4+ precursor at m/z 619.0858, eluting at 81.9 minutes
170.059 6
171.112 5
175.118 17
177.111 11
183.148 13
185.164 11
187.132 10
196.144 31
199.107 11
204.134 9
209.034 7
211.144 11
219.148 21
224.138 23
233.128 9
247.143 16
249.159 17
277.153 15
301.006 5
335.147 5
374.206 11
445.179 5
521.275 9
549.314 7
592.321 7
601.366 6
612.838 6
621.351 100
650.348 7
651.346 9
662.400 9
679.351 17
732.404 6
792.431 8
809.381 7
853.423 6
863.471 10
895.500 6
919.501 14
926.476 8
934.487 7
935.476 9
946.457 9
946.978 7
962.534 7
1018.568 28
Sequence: KVPIYFVTPEPYIGHMGLAGVGK [very likely]
Modified residues: none | Chemical formula: C118H181N27O29S | Intensity explained: 11% | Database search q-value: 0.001 | Species: Nitrospira moscoviensis | Residues whose order the peaks leave open: K1-I4, F6-E10, P11-I13, G14-H15, M16-V21, G22-K23
Assigned peaks: 204.134 [y2], 732.404 [y8], 926.476 [y10], 650.348 [y13(2+)], 679.351 [y19(3+)], 601.366 [b5], 211.144 [b2-17]

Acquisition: The sample analysed here came from Nitrospira moscoviensis. The protease here was trypsin. The measurements were made on Q Exactive.